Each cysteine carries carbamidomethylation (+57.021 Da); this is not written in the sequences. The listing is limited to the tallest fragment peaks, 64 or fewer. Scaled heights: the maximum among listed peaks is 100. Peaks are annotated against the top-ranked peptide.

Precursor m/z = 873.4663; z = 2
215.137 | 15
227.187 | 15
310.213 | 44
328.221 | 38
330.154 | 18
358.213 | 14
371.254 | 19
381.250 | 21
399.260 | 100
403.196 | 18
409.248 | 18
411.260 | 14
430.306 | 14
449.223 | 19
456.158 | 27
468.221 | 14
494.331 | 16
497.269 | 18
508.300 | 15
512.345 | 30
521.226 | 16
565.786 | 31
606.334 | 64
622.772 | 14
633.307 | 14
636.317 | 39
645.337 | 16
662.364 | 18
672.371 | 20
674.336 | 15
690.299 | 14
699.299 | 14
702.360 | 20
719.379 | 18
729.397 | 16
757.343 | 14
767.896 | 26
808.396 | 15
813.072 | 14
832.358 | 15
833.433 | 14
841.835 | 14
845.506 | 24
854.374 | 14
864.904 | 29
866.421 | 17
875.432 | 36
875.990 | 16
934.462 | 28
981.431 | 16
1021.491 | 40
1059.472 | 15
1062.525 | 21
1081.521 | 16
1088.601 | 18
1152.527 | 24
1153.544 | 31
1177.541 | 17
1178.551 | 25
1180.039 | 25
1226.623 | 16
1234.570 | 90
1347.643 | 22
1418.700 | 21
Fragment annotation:
b2 215.137
b3-H2O 310.213
b3 328.221
b4-H2O 381.250
b4 399.260
b5-H2O 494.331
b5 512.345
y5 606.334
y13++ 674.336
y16-NH3++ 808.396
y8 934.462
y10 1062.525
y11 1177.541
y12 1234.570
y13 1347.643
y14 1418.700
Rank 1: ITLAIGDGANDVSMIQK (0.99)
Modifications: none; Formula: C74H128N20O26S; Calculated monoisotopic mass: 1744.9029 Da; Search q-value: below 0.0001

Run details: The sample was taken from Adineta vaga. Protein digestion was performed with trypsin. MS/MS acquired on timsTOF Pro.